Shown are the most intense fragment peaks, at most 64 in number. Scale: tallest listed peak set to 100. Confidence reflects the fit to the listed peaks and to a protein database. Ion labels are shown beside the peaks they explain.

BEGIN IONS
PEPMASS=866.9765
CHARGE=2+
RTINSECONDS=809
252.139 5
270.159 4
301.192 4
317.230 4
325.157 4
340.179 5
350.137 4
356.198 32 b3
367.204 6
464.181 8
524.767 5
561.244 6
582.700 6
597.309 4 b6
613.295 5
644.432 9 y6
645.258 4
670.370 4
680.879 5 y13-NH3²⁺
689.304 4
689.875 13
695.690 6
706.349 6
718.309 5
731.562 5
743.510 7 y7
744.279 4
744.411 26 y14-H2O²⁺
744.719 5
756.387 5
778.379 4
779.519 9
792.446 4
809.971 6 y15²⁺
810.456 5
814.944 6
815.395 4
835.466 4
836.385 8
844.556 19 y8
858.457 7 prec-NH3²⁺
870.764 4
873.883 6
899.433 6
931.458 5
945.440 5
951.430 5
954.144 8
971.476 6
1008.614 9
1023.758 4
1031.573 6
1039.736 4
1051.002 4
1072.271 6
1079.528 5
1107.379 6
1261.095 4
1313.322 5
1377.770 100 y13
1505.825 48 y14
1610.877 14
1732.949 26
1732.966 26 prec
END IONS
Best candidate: NLQPGSEYTVTLIAVK
Match confidence: very likely
Competing matches: -
Modifications: none; Error: -1.3 ppm; Share of listed intensity explained: 49%; Bonds covered: 7 of 15; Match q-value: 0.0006; Observed mass: 1731.938 Da; Order not fixed by the main ion series: P4-S6, E7-Y8, T11-K16

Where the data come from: Digestion: trypsin.